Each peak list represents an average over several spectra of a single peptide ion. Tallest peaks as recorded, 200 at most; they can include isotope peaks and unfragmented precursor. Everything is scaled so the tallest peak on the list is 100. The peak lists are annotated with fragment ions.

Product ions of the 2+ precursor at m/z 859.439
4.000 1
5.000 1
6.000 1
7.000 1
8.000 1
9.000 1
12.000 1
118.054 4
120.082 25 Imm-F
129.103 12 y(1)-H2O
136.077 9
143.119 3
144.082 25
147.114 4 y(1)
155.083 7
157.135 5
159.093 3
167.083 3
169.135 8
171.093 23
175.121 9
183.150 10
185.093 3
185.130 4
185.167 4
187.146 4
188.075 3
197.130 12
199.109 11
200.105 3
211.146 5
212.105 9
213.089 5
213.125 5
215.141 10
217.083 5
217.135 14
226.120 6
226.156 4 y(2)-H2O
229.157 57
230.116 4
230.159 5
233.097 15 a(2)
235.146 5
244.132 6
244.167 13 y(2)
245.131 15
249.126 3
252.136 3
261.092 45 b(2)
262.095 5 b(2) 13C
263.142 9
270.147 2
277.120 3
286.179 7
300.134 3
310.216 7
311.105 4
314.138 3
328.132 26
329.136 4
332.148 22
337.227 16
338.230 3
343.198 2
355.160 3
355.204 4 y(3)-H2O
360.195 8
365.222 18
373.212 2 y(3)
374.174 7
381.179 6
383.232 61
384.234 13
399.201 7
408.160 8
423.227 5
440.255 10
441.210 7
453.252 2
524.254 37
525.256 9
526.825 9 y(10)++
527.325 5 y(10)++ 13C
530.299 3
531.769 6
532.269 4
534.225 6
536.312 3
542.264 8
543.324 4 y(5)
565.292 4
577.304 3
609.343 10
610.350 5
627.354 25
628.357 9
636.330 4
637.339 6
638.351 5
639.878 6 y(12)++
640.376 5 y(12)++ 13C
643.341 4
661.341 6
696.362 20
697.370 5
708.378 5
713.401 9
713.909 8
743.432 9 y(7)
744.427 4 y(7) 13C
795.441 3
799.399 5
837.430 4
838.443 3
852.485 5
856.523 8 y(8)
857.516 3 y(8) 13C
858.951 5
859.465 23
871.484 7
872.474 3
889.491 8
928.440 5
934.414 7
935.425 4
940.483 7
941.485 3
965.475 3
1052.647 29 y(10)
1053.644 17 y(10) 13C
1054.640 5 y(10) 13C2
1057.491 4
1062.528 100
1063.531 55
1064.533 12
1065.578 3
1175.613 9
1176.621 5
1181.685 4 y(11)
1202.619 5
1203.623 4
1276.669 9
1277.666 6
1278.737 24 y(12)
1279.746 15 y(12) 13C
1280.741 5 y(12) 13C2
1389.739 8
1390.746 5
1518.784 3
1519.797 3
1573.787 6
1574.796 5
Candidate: MEF[Dioxidation]PEPVISIAVEPK - confident, 99%
Mods: dioxidation on F3; Monoisotopic mass: 1716.8644 Da; Bonds covered: 10 of 14

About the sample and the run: Source organism: Escherichia coli. The peptide ions were fragmented by HCD.